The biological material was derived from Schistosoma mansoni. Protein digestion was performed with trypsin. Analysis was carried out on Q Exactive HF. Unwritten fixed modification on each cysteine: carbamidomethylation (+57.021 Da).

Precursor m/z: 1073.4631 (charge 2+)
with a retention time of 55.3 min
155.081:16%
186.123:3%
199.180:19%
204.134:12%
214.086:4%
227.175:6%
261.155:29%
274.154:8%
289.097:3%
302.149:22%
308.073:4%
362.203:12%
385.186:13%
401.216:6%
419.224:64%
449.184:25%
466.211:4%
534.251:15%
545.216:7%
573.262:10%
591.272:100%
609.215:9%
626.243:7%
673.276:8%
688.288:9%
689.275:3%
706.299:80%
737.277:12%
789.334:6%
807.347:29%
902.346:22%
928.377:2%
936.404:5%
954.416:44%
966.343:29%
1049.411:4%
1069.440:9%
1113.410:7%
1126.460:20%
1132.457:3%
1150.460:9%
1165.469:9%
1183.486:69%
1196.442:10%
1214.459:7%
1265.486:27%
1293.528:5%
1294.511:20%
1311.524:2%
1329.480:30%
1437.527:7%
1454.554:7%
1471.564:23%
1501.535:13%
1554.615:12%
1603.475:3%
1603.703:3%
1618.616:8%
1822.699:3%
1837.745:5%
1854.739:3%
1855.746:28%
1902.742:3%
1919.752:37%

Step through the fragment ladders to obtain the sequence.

Precursor m/z = 1073.4631, charge = 2+, neutral mass = 2144.912 Da.

Beginning at water plus a proton (19.018), read the y ions from the C-terminus:
y2 204.134: +185.116 = possibly G + K (order not shown)
y3 261.155: +57.021 = G
y4 362.203: +101.048 = T
y5 419.224: +57.021 = G
y6 534.251: +115.027 = D
y7 591.272: +57.021 = G
y8 706.299: +115.027 = tentatively D
y9 807.347: +101.048 = T
y10 954.416: +147.069 = F
y11 1069.440: +115.024 = D
y12 1126.460: +57.020 = G
y13 1183.486: +57.026 = G
y15 1471.564: +288.078 = possibly C(+57.02) + Q (order not shown)
y16 1618.616: +147.052 = M(+15.99)
y18 1822.699: +204.083 = possibly F + G (order not shown)
y19 1919.752: +97.053 = P
Gap from the last y ion to MH+: 226.17 = tentatively L/I + L/I

Sequence with mass gaps: [gap 226.17]P[gap 204.083]M[Oxidation][gap 288.078]GGDFT[gap 115.027]GDGTG[gap 185.116].

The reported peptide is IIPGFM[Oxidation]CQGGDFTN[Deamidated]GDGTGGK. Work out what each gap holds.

226.17: II, 226.168 by calculation
204.083: GF, 204.090 by calculation
288.078: C[Carbamidomethyl]Q, 288.089 by calculation
115.027: N[Deamidated], 115.027 by calculation
185.116: GK, 185.116 by calculation
Its calculated mass is 2144.914 Da, and the precursor gives 2144.912.

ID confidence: 95%
Peak annotations: internal PG 155.081, y2-H2O 186.123, a2 199.180, y2 204.134, b2 227.175, y3 261.155, internal CQ 289.097, internal PGF 302.149, internal M[Oxidation]C 308.073, y4 362.203, y5-H2O 401.216, y5 419.224, internal PGFM[Oxidation] 449.184, y6 534.251, y7-H2O 573.262, y7 591.272, internal PGFM[Oxidation]C 609.215, y8-H2O 688.288, y8-NH3 689.275, y8 706.299, internal PGFM[Oxidation]CQ 737.277, y9-H2O 789.334, y9 807.347, y10-H2O 936.404, y10 954.416, y11 1069.440, y12 1126.460, y13-H2O 1165.469, y13 1183.486, y14-H2O 1293.528, y14-NH3 1294.511, y15-NH3 1454.554, y15 1471.564, y16-CH4SO 1554.615, y16 1618.616, y18 1822.699, y19-CH4SO 1855.746, y19 1919.752